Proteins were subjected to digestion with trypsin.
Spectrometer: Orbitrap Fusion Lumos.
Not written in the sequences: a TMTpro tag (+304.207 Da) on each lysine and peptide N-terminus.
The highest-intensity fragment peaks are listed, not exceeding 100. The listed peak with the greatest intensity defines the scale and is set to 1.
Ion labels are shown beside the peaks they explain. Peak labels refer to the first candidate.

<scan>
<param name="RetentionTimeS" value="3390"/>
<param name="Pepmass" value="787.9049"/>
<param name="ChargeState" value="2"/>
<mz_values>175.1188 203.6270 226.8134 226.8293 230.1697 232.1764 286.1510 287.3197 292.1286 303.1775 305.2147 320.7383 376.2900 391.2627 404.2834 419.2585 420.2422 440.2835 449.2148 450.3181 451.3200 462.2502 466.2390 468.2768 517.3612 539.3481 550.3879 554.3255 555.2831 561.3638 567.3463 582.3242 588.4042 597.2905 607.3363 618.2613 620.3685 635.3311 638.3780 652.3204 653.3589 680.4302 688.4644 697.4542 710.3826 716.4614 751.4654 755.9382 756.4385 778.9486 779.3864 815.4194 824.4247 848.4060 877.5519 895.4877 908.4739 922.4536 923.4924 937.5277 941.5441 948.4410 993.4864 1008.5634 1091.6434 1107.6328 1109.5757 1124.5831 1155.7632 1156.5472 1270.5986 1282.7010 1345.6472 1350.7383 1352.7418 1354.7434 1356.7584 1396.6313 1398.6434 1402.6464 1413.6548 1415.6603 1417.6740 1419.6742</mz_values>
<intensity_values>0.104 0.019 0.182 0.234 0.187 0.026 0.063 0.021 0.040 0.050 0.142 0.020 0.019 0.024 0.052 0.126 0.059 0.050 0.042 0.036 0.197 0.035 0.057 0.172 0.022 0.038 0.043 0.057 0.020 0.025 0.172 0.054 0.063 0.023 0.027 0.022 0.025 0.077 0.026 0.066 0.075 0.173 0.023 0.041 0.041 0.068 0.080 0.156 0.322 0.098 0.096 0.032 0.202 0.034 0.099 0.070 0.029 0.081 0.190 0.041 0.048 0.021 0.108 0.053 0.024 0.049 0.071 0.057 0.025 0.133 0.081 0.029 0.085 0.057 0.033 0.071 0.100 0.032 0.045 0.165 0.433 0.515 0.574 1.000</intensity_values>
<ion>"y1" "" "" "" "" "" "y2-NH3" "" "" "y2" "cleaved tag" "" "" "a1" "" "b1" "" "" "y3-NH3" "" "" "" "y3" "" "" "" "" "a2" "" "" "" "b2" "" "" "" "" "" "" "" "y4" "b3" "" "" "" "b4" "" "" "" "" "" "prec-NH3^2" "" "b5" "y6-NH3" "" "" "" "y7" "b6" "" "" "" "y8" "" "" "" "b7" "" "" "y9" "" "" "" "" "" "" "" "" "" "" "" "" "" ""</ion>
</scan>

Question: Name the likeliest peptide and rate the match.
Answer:
#1 NYAGNVWYQR (prob. 99%)

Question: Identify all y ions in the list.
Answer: y1, y2, y3, y4, y7, y8 and y9.

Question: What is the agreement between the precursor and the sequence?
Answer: With a calculated m/z of 787.9054, the error comes to -0.6 ppm.

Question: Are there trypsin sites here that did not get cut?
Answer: No missed cleavages.

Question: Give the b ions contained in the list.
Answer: b1, b2, b3, b4, b5, b6 and b7.